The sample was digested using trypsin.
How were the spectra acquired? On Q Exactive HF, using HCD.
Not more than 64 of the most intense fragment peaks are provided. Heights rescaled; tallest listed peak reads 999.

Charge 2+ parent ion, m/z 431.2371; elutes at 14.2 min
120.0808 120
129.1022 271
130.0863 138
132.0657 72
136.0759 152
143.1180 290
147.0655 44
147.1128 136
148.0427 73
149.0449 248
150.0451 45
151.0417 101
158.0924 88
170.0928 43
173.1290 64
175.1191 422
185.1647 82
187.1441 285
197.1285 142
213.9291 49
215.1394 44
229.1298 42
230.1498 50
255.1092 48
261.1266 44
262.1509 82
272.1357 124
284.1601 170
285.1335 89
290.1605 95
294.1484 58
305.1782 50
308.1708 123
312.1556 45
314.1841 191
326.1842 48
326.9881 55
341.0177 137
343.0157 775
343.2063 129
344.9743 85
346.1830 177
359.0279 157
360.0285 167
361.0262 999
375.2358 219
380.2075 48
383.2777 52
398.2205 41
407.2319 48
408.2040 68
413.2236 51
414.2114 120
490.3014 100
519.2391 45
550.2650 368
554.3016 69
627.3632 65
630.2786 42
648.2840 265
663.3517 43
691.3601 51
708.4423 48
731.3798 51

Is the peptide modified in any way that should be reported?
Yes, record oxidation on M6.

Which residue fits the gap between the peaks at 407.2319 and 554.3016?
Observed 147.0697, residue mass 147.0684, matched to phenylalanine (F).

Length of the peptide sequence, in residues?
7 residues in total.

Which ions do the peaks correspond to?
{"y1 +K": 147.1128, "y2 +M[+15.9949]": 294.1484, "y3 +L": 407.2319, "y4 +F": 554.3016, "y5 +H": 691.3601, "y5(2+)": 346.1830, "b3 +GIH": 308.1708, "y1-18": 129.1022, "y1-17": 130.0863, "y2-64": 230.1498, "y4-64": 490.3014, "y5-64": 627.3632, "y5-64(2+)": 314.1841, "b3-18": 290.1605, "a2": 143.1180, "imm. F": 120.0808}

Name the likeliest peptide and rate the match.
GIHFLM[+15.9949]K (0.99)

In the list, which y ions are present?
y1, y2, y3, y4 and y5.

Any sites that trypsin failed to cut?
No missed sites.

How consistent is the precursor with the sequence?
The error is +2.1 ppm, given a calculated m/z of 431.2362.

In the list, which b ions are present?
b3.